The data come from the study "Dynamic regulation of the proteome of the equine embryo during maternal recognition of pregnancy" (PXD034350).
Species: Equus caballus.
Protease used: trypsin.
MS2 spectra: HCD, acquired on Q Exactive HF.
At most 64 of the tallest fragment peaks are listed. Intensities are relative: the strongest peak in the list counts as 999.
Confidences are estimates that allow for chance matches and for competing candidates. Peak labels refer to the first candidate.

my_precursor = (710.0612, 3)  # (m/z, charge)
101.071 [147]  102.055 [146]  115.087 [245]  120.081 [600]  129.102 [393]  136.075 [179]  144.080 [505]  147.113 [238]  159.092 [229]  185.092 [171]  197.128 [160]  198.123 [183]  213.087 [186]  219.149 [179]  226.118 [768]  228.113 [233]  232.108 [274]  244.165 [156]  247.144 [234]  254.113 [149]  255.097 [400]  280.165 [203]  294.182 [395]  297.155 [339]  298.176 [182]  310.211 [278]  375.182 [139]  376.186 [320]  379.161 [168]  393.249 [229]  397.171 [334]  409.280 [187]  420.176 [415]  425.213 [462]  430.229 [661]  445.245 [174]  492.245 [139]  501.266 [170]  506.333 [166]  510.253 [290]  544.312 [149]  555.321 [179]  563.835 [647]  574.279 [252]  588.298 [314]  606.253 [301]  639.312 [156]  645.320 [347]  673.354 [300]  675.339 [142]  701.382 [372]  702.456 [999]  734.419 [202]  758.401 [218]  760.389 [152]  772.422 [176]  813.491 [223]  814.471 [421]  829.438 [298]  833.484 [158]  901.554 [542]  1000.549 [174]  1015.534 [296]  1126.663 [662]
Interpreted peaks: {"y1": 147.113, "y2": 294.182, "y3": 393.249, "y3(2+)": 197.128, "y4": 506.333, "y6": 702.456, "y8": 901.554, "y10": 1126.663, "y10(2+)": 563.835, "b6": 675.339, "y1-H2O": 129.102, "y7-NH3": 813.491, "y10-NH3(2+)": 555.321, "b2-H2O": 213.087, "b4-H2O": 397.171, "b5-H2O": 510.253, "int. PSI-H2O": 280.165, "int. PQA": 297.155, "int. PSI": 298.176, "int. PVL": 310.211, "int. FVE": 376.186, "int. PVLV": 409.280, "int. PQAQ": 425.213, "int. PSIF": 445.245, "int. PSIFV": 544.312, "int. PSIFVE": 673.354, "immonium Q": 101.071, "immonium E": 102.055, "immonium F": 120.081}
Interpretation: (ac)-TSPSIFVEVPQAQPVLVFK (confidence 0.90)
Modified residues: acetylation on the N-terminus
Elemental formula: C101H158N22O28
Bonds covered: 8 of 18
Organism: Equus caballus
Observed mass: 2127.162 Da